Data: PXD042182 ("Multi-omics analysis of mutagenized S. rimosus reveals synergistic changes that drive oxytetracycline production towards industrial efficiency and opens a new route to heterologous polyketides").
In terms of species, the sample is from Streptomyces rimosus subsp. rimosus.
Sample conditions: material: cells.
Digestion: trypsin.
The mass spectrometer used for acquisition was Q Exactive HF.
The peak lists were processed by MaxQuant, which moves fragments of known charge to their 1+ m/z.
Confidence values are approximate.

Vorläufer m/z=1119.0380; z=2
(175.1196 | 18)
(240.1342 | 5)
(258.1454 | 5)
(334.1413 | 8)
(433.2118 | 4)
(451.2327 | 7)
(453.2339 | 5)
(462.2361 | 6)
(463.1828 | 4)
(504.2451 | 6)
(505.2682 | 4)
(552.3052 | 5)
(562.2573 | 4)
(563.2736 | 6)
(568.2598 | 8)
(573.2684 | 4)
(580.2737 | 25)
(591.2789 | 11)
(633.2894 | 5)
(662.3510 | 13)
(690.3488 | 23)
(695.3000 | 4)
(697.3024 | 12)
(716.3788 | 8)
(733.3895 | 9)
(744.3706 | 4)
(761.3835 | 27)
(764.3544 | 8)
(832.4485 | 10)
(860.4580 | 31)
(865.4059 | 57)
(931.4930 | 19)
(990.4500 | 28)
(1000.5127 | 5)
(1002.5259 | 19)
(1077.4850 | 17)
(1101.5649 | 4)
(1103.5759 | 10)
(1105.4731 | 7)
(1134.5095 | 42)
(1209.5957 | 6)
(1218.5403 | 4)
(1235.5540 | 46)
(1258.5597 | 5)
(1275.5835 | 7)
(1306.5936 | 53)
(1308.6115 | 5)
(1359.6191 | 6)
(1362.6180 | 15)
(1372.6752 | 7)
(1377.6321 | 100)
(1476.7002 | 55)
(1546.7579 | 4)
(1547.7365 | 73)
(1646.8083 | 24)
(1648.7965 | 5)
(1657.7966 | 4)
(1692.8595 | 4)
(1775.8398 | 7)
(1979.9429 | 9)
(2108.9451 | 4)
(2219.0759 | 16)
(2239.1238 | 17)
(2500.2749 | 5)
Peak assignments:
175.1196	y1
240.1342	b2-H2O
258.1454	b2
334.1413	internal-EGF
433.2118	internal-GFEV
451.2327	y3
462.2361	b4
463.1828	internal-EGFE
562.2573	y4-H2O
573.2684	b5-H2O
580.2737	y4
591.2789	b5
662.3510	a6
690.3488	b6
695.3000	y5
733.3895	a7
761.3835	b7
860.4580	b8
865.4059	y7
931.4930	b9
1002.5259	b10
1077.4850	y9
1103.5759	b11
1134.5095	y10
1218.5403	y11-NH3
1235.5540	y11
1306.5936	y12
1359.6191	y13-H2O
1372.6752	b14
1377.6321	y13
1476.7002	y14
1547.7365	y15
1646.8083	y16
1657.7966	b17
1775.8398	y17
1979.9429	y19
Suggested sequence: KEGFEVAVAATGPDGLDEFER
Posterior probability: 0.99
Also possible: -
PTMs: none
Error: -1.5 ppm
Matched intensity: 78%
Bonds covered: 15 of 20
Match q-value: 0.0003
From protein: Sensory transduction protein RegX3 (regX1, A0ABY3Z1A2)
Protein positions: 23-43
Species: Streptomyces rimosus